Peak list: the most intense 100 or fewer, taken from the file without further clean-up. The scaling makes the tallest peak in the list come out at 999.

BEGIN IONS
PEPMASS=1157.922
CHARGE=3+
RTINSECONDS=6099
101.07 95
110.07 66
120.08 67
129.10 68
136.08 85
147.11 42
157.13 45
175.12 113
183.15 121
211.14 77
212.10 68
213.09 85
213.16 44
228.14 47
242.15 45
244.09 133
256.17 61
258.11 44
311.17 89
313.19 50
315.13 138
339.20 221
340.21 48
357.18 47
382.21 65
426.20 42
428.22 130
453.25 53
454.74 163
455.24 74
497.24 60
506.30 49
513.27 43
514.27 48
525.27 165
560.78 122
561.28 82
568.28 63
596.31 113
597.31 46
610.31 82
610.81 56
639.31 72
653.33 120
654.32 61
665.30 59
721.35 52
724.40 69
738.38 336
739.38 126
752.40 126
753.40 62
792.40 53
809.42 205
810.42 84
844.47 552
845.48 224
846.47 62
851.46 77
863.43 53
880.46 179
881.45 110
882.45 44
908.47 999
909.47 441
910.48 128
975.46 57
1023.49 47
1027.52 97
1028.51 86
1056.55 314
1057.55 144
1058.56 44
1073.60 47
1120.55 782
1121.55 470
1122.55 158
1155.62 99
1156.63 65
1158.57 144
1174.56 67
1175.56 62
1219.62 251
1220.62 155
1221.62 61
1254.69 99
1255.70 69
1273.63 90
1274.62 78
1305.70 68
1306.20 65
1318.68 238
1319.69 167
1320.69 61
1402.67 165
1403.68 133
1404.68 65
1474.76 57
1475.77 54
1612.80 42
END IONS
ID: ALQDPNVAAFM[+15.9949]VEPIQGEAGVVVPDPGYLM[+15.9949]GVR
Est. probability: 0.99
Close rivals: none found
PTMs: oxidation on M11 and oxidation on M30
Elemental formula: C154H243N39O48S2
Monoisotopic mass: 3470.7214 Da
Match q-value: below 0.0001
From protein: Ornithine aminotransferase, mitochondrial (OAT, P04181)
Residues: 218-250
Protein's organism: Homo sapiens
Precursor neutral mass: 3470.744 Da
Stretches of unproven order: A1-Q3, P14-I15, Q16-V21, P26-V32
Labelled peaks: 101.07 = imm Q; 120.08 = imm F; 136.08 = imm Y; 157.13 = a2; 175.12 = y1; 183.15 = int(PI-CO); 211.14 = int(PI); 212.10 = int(PN); 213.09 = int(DP); 228.14 = int(AGV); 242.15 = int(LQ); 244.09 = int(QD); 256.17 = int(GVV); 258.11 = int(GEA); 311.17 = int(PNV); 313.19 = b3; 315.13 = int(QGE); 339.20 = int(PIQ); 340.21 = int(PIQ) iso1; 357.18 = int(LQD); 382.21 = int(PNVA); 426.20 = int(DPNV); 428.22 = b4; 453.25 = int(PNVAA); 454.74 = y8²⁺; 455.24 = y8²⁺ iso1; 525.27 = b5; 560.78 = y10²⁺; 561.28 = y10²⁺ iso1; 596.31 = int(PIQGEA); 597.31 = int(PIQGEA) iso1; 610.31 = y11²⁺; 610.81 = y11²⁺ iso1; 639.31 = b6; 721.35 = b7-NH3; 738.38 = b7; 739.38 = b7 iso1; 809.42 = b8; 810.42 = b8 iso1; 844.47 = y8-CH4SO; 845.48 = y8-CH4SO iso1; 863.43 = b9-NH3; 880.46 = b9; 881.45 = b9 iso1; 882.45 = b9 iso2; 908.47 = y8; 909.47 = y8 iso1; 910.48 = y8 iso2; 1023.49 = y9; 1027.52 = b10; 1056.55 = y10-CH4SO; 1057.55 = y10-CH4SO iso1; 1058.56 = y10-CH4SO iso2; 1120.55 = y10; 1121.55 = y10 iso1; 1122.55 = y10 iso2; 1155.62 = y11-CH4SO; 1156.63 = y11-CH4SO iso1; 1174.56 = b11; 1175.56 = b11 iso1; 1219.62 = y11; 1220.62 = y11 iso1; 1221.62 = y11 iso2; 1254.69 = y12-CH4SO; 1255.70 = y12-CH4SO iso1; 1273.63 = b12; 1318.68 = y12; 1319.69 = y12 iso1; 1320.69 = y12 iso2; 1402.67 = b13; 1403.68 = b13 iso1; 1404.68 = b13 iso2; 1612.80 = b15

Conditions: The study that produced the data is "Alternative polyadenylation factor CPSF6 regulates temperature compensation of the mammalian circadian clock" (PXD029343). The biological source of the sample is Homo sapiens. The sample: strain: U-2 OS; material: cells. Cleaved with trypsin. Which instrument and fragmentation? Q Exactive HF and HCD.